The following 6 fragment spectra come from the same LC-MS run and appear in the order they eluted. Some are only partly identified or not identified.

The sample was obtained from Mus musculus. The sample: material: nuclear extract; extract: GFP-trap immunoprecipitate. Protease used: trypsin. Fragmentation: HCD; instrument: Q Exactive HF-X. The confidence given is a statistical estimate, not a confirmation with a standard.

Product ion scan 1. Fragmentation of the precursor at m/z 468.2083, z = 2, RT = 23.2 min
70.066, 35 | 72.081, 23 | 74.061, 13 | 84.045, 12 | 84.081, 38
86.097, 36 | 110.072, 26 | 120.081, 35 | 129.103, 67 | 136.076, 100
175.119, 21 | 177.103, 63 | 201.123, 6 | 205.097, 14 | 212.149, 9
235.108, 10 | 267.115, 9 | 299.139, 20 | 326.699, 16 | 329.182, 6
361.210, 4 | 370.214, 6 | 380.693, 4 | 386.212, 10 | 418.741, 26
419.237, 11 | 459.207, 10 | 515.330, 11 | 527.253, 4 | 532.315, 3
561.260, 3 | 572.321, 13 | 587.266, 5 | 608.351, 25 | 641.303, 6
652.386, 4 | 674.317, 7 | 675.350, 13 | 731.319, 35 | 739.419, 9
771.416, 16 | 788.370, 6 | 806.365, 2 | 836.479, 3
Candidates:
1. GFGSEEGSR(+10.01) 35%
Assignments:
| m/z | ion |
|---|---|
| 329.182 | y3+ |
| 587.266 | y5+ |
| 731.319 | y7+ |
| 205.097 | b2+ |
| 177.103 | a2+ |
| 459.207 | precursor-H2O++ |
| 84.045 | immonium E-H2O |
| 120.081 | immonium F |

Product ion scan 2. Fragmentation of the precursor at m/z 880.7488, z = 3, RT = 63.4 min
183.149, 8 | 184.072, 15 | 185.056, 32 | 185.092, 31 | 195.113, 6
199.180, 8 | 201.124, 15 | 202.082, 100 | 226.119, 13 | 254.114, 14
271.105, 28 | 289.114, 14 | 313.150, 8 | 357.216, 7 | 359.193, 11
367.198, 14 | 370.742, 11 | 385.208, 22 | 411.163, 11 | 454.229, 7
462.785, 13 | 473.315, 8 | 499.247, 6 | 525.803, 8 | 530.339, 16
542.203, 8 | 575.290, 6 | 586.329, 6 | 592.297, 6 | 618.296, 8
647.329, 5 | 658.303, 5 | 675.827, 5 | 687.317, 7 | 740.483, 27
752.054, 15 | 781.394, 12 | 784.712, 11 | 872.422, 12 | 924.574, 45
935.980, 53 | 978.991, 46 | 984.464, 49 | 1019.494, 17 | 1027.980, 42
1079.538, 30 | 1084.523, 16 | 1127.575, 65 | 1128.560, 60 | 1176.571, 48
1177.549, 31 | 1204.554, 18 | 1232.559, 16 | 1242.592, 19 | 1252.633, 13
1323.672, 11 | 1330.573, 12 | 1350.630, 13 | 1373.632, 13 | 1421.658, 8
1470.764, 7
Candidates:
1. NSSPSISPNTSFASDGS(+79.97)PSPLGGIKR 95%
Stretches of unproven order: N1-S2, P4-S5, P8-F12, S14-S17, P18-S19, P20-L21, G23-R26
Assignments:
| m/z | ion |
|---|---|
| 473.315 | y4+ |
| 530.339 | y5+ |
| 740.483 | y7+ |
| 370.742 | y7++ |
| 924.574 | y9+ |
| 462.785 | y9++ |
| 1350.630 | y13+ |
| 675.827 | y13++ |
| 1421.658 | y14+ |
| 984.464 | y19++ |
| 1027.980 | y20++ |
| 1084.523 | y21++ |
| 1176.571 | y23++ |
| 784.712 | y23+++ |
| 202.082 | b2+ |
| 289.114 | b3+ |
| 525.803 | y11-H3PO4++ |
| 1470.764 | y15-H3PO4+ |
| 978.991 | y20-H3PO4++ |
| 1127.575 | y23-H3PO4++ |
| 184.072 | b2-H2O+ |
| 185.056 | b2-NH3+ |
| 271.105 | b3-H2O+ |
| 185.092 | SP internal |
| 201.124 | SI internal |
| 313.150 | PNT internal |
| 385.208 | SPSI internal |

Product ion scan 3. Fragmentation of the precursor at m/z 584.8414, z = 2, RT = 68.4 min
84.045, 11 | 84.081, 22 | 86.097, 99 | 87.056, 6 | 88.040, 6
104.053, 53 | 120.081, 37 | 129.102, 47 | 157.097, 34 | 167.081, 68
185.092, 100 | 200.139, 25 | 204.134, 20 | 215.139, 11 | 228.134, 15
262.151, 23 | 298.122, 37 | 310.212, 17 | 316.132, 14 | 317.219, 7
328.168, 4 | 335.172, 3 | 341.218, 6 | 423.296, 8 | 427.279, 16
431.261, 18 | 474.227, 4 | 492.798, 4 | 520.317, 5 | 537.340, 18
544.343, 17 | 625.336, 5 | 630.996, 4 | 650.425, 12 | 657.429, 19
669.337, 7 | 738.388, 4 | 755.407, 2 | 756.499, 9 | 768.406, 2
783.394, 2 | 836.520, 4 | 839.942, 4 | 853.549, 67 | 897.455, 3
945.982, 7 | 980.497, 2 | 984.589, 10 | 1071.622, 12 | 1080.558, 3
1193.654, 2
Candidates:
1. PSMPVILNIGK 99%
Cleavage: one end was not made by the enzyme
Stretches of unproven order: G10-K11
Assignments:
| m/z | ion |
|---|---|
| 204.134 | y2+ |
| 317.219 | y3+ |
| 431.261 | y4+ |
| 544.343 | y5+ |
| 657.429 | y6+ |
| 756.499 | y7+ |
| 853.549 | y8+ |
| 427.279 | y8++ |
| 984.589 | y9+ |
| 492.798 | y9++ |
| 1071.622 | y10+ |
| 185.092 | b2+ |
| 316.132 | b3+ |
| 625.336 | b6+ |
| 129.102 | y1-H2O+ |
| 836.520 | y8-NH3+ |
| 167.081 | b2-H2O+ |
| 298.122 | b3-H2O+ |
| 157.097 | a2+ |
| 200.139 | LN-CO internal |
| 228.134 | LN internal |
| 310.212 | PVI internal |
| 328.168 | MPV internal |
| 341.218 | ILN internal |
| 423.296 | PVIL internal |
| 537.340 | PVILN internal |
| 650.425 | PVILNI internal |
| 84.081 | immonium K-NH3 |
| 86.097 | immonium L/I |
| 87.056 | immonium N |
| 104.053 | immonium M |

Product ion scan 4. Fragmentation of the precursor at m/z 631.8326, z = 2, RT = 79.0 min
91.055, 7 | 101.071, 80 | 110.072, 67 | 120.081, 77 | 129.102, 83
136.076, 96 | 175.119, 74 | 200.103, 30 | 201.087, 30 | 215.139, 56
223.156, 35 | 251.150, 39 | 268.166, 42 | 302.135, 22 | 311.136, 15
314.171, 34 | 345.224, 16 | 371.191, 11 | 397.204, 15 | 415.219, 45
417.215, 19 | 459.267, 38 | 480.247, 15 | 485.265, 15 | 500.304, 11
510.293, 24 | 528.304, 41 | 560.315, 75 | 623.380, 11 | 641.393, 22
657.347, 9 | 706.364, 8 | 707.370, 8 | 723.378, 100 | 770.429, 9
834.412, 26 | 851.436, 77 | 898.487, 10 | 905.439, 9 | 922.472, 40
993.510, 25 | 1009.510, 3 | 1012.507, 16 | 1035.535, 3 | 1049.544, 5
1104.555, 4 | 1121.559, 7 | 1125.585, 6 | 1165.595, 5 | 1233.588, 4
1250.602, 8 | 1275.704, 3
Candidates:
1. HLNLSSNNLDK(+8.01) 60%
Assignments:
| m/z | ion |
|---|---|
| 898.487 | y8+ |
| 1012.507 | y9+ |
| 1125.585 | y10+ |
| 251.150 | b2+ |
| 993.510 | b9+ |
| 480.247 | y4-NH3+ |
| 223.156 | a2+ |
| 110.072 | immonium H |

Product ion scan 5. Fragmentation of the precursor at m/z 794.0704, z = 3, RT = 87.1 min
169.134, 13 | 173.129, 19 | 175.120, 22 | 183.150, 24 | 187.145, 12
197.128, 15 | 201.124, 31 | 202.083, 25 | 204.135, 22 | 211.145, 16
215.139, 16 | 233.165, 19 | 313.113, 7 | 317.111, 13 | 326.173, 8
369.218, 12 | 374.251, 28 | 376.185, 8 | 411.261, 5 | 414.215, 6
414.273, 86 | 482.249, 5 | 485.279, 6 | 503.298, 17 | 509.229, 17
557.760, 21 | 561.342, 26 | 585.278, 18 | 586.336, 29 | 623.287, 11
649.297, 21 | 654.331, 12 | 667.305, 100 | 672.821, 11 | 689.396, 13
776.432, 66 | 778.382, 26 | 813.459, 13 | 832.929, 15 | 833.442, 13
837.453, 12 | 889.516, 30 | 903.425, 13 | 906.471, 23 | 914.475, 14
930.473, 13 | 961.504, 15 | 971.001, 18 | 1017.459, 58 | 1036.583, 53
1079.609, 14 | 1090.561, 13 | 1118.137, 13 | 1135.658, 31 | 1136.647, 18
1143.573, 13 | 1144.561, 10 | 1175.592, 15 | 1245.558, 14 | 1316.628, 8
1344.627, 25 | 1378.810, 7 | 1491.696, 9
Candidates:
1. NSN(+0.98)LSERTNPMVFLSQFPLGK 90%
2. N(+0.98)SNLSERTNPMVFLSQFPLGK 5%
The site of the modification is ambiguous.
Stretches of unproven order: N1-S2, L4-T8, P18-L19, G20-K21
Assignments, assuming the first:
| m/z | ion |
|---|---|
| 204.135 | y2+ |
| 414.273 | y4+ |
| 561.342 | y5+ |
| 689.396 | y6+ |
| 776.432 | y7+ |
| 889.516 | y8+ |
| 1036.583 | y9+ |
| 1135.658 | y10+ |
| 202.083 | b2+ |
| 317.111 | b3+ |
| 903.425 | b8+ |
| 1017.459 | b9+ |
| 509.229 | b9++ |
| 557.760 | b10++ |
| 1245.558 | b11+ |
| 623.287 | b11++ |
| 1344.627 | b12+ |
| 672.821 | b12++ |
| 1491.696 | b13+ |
| 1316.628 | a12+ |
| 173.129 | LS-CO internal |
| 183.150 | PL-CO internal |
| 201.124 | LS internal |
| 211.145 | PL internal |

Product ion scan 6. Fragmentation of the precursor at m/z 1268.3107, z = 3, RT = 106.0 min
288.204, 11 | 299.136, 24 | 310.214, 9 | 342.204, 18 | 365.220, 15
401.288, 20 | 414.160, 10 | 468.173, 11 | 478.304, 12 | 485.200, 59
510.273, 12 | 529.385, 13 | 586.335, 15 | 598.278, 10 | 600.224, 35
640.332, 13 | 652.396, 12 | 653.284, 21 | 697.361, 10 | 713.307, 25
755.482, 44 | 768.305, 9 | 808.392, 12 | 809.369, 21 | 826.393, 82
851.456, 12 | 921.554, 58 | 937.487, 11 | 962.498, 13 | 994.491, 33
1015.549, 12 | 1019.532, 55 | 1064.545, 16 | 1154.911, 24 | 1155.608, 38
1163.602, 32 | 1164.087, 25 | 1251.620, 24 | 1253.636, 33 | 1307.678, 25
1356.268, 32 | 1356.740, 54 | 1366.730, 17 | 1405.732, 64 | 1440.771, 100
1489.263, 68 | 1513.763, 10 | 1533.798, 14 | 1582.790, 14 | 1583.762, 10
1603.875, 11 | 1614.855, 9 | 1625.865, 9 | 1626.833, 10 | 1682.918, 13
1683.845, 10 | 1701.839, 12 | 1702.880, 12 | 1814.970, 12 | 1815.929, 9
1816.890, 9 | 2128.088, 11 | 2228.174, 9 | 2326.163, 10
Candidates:
1. ILDPNSGEPAPVLSSPTPTDLSTFLSFPS(+79.97)PEKLLR 99%
Stretches of unproven order: I1-D3, P4-S6, P11-S15, P16-T17, P18-D20, S26-F27, P28-S29, P30-E31, L34-R35
Assignments:
| m/z | ion |
|---|---|
| 288.204 | y2+ |
| 401.288 | y3+ |
| 529.385 | y4+ |
| 755.482 | y6+ |
| 1019.532 | y8+ |
| 510.273 | y8++ |
| 1253.636 | y10+ |
| 1366.730 | y11+ |
| 1513.763 | y12+ |
| 1614.855 | y13+ |
| 1701.839 | y14+ |
| 1814.970 | y15+ |
| 2128.088 | y18+ |
| 1064.545 | y18++ |
| 2326.163 | y20+ |
| 1163.602 | y20++ |
| 1440.771 | y26++ |
| 1489.263 | y27++ |
| 342.204 | b3+ |
| 640.332 | b6+ |
| 697.361 | b7+ |
| 826.393 | b8+ |
| 994.491 | b10+ |
| 921.554 | y8-H3PO4+ |
| 1603.875 | y14-H3PO4+ |
| 1683.845 | y14-H2O+ |
| 1015.549 | y18-H3PO4++ |
| 2228.174 | y20-H3PO4+ |
| 1356.268 | y25-H3PO4++ |
| 808.392 | b8-H2O+ |
| 809.369 | b8-NH3+ |
| 299.136 | PNS internal |
| 310.214 | PVL internal |
| 365.220 | PAPV internal |
| 478.304 | PAPVL internal |
| 485.200 | PNSGE internal |